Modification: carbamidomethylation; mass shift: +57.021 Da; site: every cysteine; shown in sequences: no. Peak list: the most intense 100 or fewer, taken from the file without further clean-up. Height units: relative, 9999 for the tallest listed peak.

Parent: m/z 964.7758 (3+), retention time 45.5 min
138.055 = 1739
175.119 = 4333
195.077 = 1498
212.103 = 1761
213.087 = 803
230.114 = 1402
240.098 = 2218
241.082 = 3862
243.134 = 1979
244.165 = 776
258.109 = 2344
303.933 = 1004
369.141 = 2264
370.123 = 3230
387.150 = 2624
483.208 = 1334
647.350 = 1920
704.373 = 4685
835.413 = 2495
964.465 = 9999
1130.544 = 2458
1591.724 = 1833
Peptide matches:
#1 QEELESTEAGVQGGAFEGTHMGPFVER, probability 90%
Modifications: none
Chemical formula: C123H186N34O45S
Precursor mass error: +0.8 ppm
Matched intensity: 69%
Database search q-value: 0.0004
From protein: EH domain containing 2 (EHD2, A0A9L0RQ67)
Residues: 399-425
Measured neutral mass: 2891.306 Da
Matched peaks:
ion	m/z
y6	704.373
y1	175.119
b2-NH3	241.082
b3-NH3	370.123
b3	387.150
y7	835.413
y10	1130.544
b2	258.109
b3-H2O	369.141
b2-H2O	240.098
int. EL	243.134
y5	647.350
y15	1591.724
a2	230.114
b4-NH3	483.208

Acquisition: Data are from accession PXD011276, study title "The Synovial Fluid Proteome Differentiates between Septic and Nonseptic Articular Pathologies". The material is from Equus caballus. Sample conditions: material: synovial fluid; health: healthy; collection: post mortem, abattoir; extract: ProteoMiner low-abundance protein enrichment, on-bead tryptic digest. Protease: trypsin. Acquired on Q Exactive.